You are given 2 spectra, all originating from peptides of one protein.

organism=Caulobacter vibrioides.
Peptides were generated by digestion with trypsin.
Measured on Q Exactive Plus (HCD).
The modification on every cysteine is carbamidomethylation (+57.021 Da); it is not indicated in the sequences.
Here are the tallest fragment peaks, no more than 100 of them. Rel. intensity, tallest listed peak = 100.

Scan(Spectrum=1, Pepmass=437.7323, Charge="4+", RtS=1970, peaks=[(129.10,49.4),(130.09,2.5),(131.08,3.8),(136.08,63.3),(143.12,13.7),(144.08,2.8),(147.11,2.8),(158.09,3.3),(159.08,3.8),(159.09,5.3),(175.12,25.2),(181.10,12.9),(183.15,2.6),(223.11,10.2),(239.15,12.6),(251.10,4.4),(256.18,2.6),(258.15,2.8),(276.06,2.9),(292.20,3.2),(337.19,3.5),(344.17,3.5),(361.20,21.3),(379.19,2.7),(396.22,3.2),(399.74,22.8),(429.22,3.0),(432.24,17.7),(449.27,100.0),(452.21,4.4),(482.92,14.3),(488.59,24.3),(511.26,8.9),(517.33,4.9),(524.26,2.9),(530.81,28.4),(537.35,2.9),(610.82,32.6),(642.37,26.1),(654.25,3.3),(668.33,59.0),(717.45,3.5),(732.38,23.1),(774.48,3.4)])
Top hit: NGLKDCYVRPIAWR
Confidence in the match: high
Interpreted peaks: [(136.08, "imm Y"), (144.08, "a(2)"), (158.09, "y(1)-NH3"), (159.09, "imm W"), (175.12, "y(1)"), (256.18, "internal VR"), (276.06, "internal DC"), (344.17, "y(2)-NH3"), (361.20, "y(2)"), (396.22, "b(4)-NH3"), (399.74, "y(6)^2"), (432.24, "y(3)"), (449.27, "y(7)^2"), (488.59, "y(11)^3"), (511.26, "b(5)-NH3"), (530.81, "y(8)^2"), (610.82, "y(9)^2"), (642.37, "y(5)"), (668.33, "y(10)^2"), (732.38, "y(11)^2")]

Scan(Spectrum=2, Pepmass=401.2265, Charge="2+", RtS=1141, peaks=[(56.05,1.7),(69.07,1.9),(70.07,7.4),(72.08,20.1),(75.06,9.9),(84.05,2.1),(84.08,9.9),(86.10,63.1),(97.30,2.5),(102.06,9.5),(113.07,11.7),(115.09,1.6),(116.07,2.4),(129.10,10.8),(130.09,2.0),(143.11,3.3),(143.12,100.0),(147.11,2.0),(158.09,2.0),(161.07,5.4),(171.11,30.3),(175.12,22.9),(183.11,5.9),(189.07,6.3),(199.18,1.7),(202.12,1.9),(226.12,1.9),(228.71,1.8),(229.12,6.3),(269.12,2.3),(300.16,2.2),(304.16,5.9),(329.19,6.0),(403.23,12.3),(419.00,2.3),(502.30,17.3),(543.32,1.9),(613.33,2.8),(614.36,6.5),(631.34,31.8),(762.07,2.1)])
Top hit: GIEVVER
Confidence in the match: high
Interpreted peaks: [(72.08, "imm V"), (84.05, "imm E-H2O"), (86.10, "imm L/I"), (102.06, "imm E"), (143.12, "a(2)"), (158.09, "y(1)-NH3"), (171.11, "b(2)"), (175.12, "y(1)"), (229.12, "internal EV"), (300.16, "b(3)"), (304.16, "y(2)"), (403.23, "y(3)"), (502.30, "y(4)"), (613.33, "y(5)-H2O"), (631.34, "y(5)")]

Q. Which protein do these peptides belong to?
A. Branched-chain-amino-acid aminotransferase (ilvE, A0A0H3CB77).

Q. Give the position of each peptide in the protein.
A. NGLKDCYVRPIAWR (90-103), GIEVVER (232-238).

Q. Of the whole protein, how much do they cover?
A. Coverage 7% (21/296 residues).